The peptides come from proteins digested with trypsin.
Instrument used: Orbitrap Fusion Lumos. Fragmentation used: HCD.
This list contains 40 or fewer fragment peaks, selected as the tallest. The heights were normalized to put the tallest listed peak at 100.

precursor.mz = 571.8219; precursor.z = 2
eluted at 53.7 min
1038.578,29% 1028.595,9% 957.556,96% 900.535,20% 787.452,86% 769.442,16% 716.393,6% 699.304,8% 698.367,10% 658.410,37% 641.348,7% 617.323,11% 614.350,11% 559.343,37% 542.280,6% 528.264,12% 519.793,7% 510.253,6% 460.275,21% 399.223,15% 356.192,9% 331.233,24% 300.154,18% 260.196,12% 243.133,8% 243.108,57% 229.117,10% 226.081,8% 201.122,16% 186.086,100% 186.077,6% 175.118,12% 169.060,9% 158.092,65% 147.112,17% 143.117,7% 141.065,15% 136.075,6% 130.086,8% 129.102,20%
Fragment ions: 186.086 b2, 957.556 y9, 787.452 y7, 158.092 a2, 243.108 b3, 658.410 y6, 559.343 y5, 331.233 y3, 460.275 y4, 900.535 y8, 129.102 y1-H2O, 300.154 internal GIE, 147.112 y1, 201.122 internal EV-CO, 769.442 y7-H2O, 399.223 internal GIEV, 260.196 y2, 229.117 internal EV, 356.192 b4, 169.060 b2-NH3, 1028.595 y10, 243.133 internal IE, 130.086 y1-NH3, 226.081 b3-NH3
Ranking:
* NAGIEVVEALK, probability 99%
Modifications: none
Theoretical neutral mass: 1141.6343 Da
Mass error: -4.4 ppm
Cleavages seen: 10 of 10
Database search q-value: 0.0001
Neutral mass: 1141.629 Da
Order not fixed by the main ion series: none